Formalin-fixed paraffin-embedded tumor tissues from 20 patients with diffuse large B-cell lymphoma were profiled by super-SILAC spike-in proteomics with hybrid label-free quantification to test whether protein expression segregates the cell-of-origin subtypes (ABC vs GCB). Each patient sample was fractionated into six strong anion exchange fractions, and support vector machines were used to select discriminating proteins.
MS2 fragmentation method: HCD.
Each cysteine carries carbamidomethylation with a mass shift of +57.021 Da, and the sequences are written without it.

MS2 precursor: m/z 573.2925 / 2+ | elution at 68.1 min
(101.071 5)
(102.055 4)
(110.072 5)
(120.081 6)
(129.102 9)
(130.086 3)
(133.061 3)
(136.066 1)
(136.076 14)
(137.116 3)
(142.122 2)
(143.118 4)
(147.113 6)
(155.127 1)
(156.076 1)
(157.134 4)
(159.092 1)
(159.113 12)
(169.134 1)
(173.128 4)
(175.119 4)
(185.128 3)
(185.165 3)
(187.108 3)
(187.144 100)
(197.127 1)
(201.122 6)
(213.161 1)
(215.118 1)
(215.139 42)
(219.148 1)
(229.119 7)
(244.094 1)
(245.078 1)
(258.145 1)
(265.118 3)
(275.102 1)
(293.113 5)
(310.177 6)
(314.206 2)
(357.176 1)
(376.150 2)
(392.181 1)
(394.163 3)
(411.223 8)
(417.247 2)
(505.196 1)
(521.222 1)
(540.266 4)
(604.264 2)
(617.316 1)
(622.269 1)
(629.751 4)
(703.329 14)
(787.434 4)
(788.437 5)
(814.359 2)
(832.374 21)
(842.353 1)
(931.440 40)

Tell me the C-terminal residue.
Lysine, K.

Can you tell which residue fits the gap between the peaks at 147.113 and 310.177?
The difference is 163.064, which corresponds to tyrosine (Y), residue mass 163.063.

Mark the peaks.
102.055 is Imm-E, 129.102 is y1-H2O, 130.086 is y1-NH3, 136.076 is Imm-Y, 147.113 is y1, 185.165 is internal-LV-CO, 187.144 is a2, 197.127 is b2-H2O, 201.122 is internal-VE-CO, 213.161 is internal-LV, 215.139 is b2, 229.119 is internal-VE, 265.118 is internal-TY, 275.102 is internal-EY-H2O, 293.113 is internal-EY, 310.177 is y2, 314.206 is b3, 376.150 is internal-YET-H2O, 392.181 is internal-VEY, 394.163 is internal-YET, 411.223 is y3, 521.222 is internal-VEYE, 540.266 is y4, 703.329 is y5, 814.359 is y6-H2O, 832.374 is y6, 931.440 is y7

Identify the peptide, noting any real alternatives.
TLVEYETYK [almost certain]

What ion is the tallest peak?
The ion at m/z 187.144 is a2, corresponding to the first 2 residues (TL), charge 1+, minus CO.

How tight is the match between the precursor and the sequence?
m/z calculated: 573.2899. Resulting error: +4.6 ppm.

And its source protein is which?
RNA-binding protein 8A (RBM8A, Q9Y5S9), residues 117 to 125.